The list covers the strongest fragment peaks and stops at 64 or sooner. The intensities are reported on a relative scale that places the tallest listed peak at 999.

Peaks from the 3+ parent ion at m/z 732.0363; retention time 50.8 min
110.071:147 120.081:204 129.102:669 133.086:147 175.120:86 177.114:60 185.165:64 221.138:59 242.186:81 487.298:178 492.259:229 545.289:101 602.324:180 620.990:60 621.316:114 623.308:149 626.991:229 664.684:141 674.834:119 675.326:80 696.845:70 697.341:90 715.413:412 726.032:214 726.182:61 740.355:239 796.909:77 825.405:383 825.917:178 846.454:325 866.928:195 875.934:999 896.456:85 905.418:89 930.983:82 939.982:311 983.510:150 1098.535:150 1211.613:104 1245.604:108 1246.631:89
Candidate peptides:
1. SDIKTGLSFFDHMLDQLAR (very high, 99%)
Molecular formula: C97H152N26O30S | Calculated mass: 2193.0888 Da | Precursor mass error: -0.8 ppm | Matched intensity: 77% | Backbone bonds with an ion: 14 of 18 | Source protein: Histidine biosynthesis bifunctional protein HisB (hisB, F0RCP1) | Position in protein: 212-230
Matched peaks:
- y15(2+), 875.934
- b7, 715.413
- y14(2+), 825.405
- y7, 846.454
- y16(2+), 939.982
- b13(2+), 740.355
- y8(2+), 492.259
- y16(3+), 626.991
- precursor-H2O(3+), 726.032
- Imm-F, 120.081
- y15-H2O(2+), 866.928
- b6, 602.324
- y4, 487.298
- y8, 983.510
- y9, 1098.535
- y10(2+), 623.308
- Imm-H, 110.071
- y17(3+), 664.684
- b12(2+), 674.834
- y10, 1245.604
- b11, 1211.613
- b5, 545.289
- y11(2+) isotope, 697.341
- y1, 175.120
- y16-H2O(2+), 930.983
- IK internal, 242.186
- y13(2+), 796.909
- y11(2+), 696.845

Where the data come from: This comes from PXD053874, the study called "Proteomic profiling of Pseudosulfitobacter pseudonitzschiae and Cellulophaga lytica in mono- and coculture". Organisms in this study: Cellulophaga lytica and Pseudosulfitobacter pseudonitzschiae. The sample: material: cells from agar colonies; medium: RMAR agar (1.2% agar). Proteins were proteolysed with trypsin. MS instrument: Orbitrap Exploris 480 | fragmentation: HCD.